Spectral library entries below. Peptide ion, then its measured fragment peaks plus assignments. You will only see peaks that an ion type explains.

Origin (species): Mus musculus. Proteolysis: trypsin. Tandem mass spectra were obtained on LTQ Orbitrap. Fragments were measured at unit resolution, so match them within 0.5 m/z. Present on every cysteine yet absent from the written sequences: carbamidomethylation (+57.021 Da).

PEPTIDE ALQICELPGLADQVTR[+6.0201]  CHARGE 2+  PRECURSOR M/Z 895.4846
509.28/4 [y4] 624.17/8 [y5]
695.31/18 [y6] 698.27/7 [b6-NH3]
715.14/9 [b6] 808.41/3 [y7]
811.19/10 [b7-NH3] 828.22/48 [b7]
829.17/2 [b7+i] 865.45/4 [y8]
925.22/2 [b8] 962.36/100 [y9]
1075.51/15 [y10] 1095.37/15 [b10]
1166.44/9 [b11] 1364.47/10 [y12]
1477.63/5 [y13] 1508.55/4 [b14]
1609.54/3 [b15]
Conf.: near certain

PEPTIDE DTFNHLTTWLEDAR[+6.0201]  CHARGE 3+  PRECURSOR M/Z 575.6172
217.15/3 [b2] 252.08/12 [y2]
367.28/15 [y3] 398.35/15 [y6²⁺]
415.28/12 [b7²⁺] 448.95/18 [y7²⁺]
496.13/100 [y4] 497.27/11 [y4+i]
558.64/26 [b9²⁺] 597.32/18 [b5-H2O]
609.33/31 [y5] 610.24/7 [y5+i]
615.35/91 [b10²⁺ or b5] 680.32/13 [b11²⁺]
755.08/19 [y12²⁺] 795.37/15 [y6]
796.36/5 [y6+i] 829.33/6 [b7]
896.40/6 [y7] 930.44/6 [b8]
1116.46/6 [b9]
Conf.: near certain

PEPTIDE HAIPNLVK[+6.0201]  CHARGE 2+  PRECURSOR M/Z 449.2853
153.21/11 [y1] 209.23/64 [b2]
304.23/43 [b3-H2O] 322.25/26 [b3]
440.58/92 [precursor-H2O²⁺] 533.36/22 [b5]
576.44/76 [y5] 689.50/100 [y6]
745.45/67 [b7] 760.57/60 [y7]
Conf.: near certain

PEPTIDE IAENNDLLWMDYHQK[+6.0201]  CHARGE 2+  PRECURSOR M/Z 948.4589
418.27/5 [y3] 581.35/44 [y4]
639.13/5 [b6-H2O] 657.22/7 [b6]
696.28/48 [y5] 697.26/5 [y5+i]
770.24/10 [b7] 771.36/6 [b7+i]
827.32/71 [y6] 828.39/9 [y6+i]
847.55/22 [y13-H2O²⁺] 856.55/22 [y13²⁺]
865.50/8 [b8-H2O] 866.29/22 [b8-NH3]
867.30/10 [b8-NH3+i] 883.43/25 [b8]
884.62/6 [b8+i] 891.95/9 [y14²⁺]
939.71/9 [precursor-H2O²⁺] 996.49/6 [y7-NH3]
1013.42/100 [y7] 1014.53/20 [y7+i]
1126.42/58 [y8] 1127.58/22 [y8+i]
1200.47/9 [b10] 1221.62/5 [y9-H2O]
1239.60/40 [y9] 1240.61/8 [y9+i]
1315.57/16 [b11] 1316.49/9 [b11+i]
1354.59/14 [y10] 1355.75/5 [y10+i]
1615.57/25 [b13] 1616.74/19 [b13+i]
1743.65/5 [b14] 1744.80/5 [b14+i]
Conf.: near certain